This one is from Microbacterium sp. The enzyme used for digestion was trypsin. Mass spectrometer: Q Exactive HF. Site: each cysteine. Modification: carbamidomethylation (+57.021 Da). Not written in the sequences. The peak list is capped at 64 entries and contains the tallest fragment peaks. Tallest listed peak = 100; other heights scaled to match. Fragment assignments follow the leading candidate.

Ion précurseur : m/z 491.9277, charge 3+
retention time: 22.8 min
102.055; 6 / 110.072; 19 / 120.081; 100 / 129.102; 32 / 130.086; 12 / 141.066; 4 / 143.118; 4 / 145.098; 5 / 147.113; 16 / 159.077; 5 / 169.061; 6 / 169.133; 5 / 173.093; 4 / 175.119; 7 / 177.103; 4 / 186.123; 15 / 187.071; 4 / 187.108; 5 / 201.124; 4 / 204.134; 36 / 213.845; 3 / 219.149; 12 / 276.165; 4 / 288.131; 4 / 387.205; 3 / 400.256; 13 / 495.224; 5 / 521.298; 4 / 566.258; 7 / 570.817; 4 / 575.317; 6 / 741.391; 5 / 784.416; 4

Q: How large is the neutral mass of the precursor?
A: Taking the proton mass 1.00728 off the m/z and then multiplying by 3 gives 1472.761 Da.

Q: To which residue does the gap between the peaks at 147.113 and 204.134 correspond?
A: gap=57.021; residue=glycine (G); residue mass=57.021

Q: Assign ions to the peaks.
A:
147.11 y(1) +K
204.13 y(2) +G
400.26 y(4) +PV
784.42 y(8)
570.82 y(11) 2+ +VTR
187.07 b(2) +EG
129.10 y(1)-H2O
130.09 y(1)-NH3
186.12 y(2)-H2O
187.11 y(2)-NH3
169.06 b(2)-H2O
102.06 a(1)
159.08 a(2)
201.12 internal-VT
120.08 imm F

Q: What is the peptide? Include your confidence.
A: EGFVTRPSEAPVGK - near certain, 99%

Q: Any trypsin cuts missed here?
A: Missed sites: 0.